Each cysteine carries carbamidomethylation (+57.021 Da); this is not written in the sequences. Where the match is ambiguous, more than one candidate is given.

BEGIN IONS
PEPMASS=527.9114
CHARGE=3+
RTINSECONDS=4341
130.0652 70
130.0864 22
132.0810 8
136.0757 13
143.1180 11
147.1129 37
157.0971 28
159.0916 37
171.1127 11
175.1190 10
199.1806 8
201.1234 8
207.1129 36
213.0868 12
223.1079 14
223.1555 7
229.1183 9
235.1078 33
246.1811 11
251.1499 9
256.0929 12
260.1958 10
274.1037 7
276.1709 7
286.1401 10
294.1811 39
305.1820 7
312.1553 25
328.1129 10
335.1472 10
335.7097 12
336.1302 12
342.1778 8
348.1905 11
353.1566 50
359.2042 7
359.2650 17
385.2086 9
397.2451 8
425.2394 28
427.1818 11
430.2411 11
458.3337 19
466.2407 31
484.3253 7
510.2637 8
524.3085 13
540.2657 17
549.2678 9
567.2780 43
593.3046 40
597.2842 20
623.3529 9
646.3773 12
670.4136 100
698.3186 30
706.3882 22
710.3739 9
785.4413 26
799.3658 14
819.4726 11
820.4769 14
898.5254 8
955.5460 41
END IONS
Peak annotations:
* 147.1129 = y1
* 294.1811 = y2
* 567.2780 = y5
* 698.3186 = y6
* 799.3658 = y7
* 353.1566 = b3
* 466.2407 = b4
* 597.2842 = b5
* 130.0864 = y1-NH3
* 276.1709 = y2-H2O
* 549.2678 = y5-H2O
* 335.1472 = b3-H2O
* 336.1302 = b3-NH3
* 256.0929 = GTD-H2O internal
* 274.1037 = GTD internal
* 159.0916 = Imm-W
Peptide: TNHIMWTMGTDFK
Match probability: 99%
Close rivals: -
PTMs: none
Calculated mass: 1580.7116 Da
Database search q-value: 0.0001
Measured neutral mass: 1580.712 Da
Order taken from the database: T1-H3, G9-D11
Likely also present: VGLDPDVLVK (2+), giving b2 157.0971, y2 246.1811, y3 359.2650, b4 385.2086, y4 458.3337, y6 670.4136, y7 785.4413, y8 898.5254, y9 955.5460

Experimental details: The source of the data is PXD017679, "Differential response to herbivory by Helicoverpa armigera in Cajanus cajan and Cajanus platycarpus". Organism(s): Cajanus cajan. Leaf protein extraction, FASP digestion with trypsin, C18 stage-tip cleanup, LC-MS/MS on Q Exactive HF. Sample details: material: leaf. Enzyme used for proteolysis: trypsin. Spectra from Q Exactive HF.